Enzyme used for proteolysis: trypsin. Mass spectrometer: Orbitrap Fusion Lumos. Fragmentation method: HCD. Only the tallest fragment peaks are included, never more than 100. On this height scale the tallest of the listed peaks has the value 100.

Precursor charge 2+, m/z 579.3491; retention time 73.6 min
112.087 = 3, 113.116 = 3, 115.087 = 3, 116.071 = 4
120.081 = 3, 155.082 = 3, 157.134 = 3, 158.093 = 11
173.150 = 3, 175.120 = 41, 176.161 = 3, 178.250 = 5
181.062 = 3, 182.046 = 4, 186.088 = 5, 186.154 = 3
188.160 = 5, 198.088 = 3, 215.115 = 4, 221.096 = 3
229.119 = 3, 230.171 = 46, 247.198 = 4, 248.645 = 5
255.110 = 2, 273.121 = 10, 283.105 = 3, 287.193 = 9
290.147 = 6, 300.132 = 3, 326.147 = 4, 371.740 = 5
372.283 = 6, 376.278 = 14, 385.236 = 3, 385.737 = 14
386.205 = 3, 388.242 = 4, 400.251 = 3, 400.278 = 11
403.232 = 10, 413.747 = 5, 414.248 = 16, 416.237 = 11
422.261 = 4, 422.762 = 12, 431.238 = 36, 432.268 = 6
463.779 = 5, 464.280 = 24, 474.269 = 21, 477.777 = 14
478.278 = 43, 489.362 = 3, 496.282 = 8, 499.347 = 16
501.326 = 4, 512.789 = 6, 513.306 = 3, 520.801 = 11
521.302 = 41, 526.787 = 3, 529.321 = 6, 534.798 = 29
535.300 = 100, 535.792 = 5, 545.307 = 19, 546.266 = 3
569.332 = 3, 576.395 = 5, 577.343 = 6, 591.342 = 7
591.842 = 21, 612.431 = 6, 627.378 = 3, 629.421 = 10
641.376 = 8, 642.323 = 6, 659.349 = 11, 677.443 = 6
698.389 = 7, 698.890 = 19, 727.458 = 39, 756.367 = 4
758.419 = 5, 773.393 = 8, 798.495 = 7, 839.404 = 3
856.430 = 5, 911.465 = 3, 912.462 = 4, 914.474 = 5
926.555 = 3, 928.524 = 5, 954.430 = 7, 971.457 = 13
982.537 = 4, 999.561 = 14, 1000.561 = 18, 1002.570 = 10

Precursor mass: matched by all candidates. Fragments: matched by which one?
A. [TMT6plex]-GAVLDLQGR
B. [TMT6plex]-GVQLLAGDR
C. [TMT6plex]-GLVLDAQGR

Select C ([TMT6plex]-GLVLDAQGR). Matched b and y ions stand at 4 for A, 3 for B and 12 for C.

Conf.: secure, 99%
Assignments:
112.087 immonium R-NH3
158.093 y1-NH3
175.120 y1
215.115 y2-NH3
230.171 tag ion
287.193 b1
372.283 a2
400.278 b2
431.238 y4
499.347 b3
546.266 y5
612.431 b4
642.323 y6-NH3
659.349 y6
727.458 b5
758.419 y7
798.495 b6
926.555 b7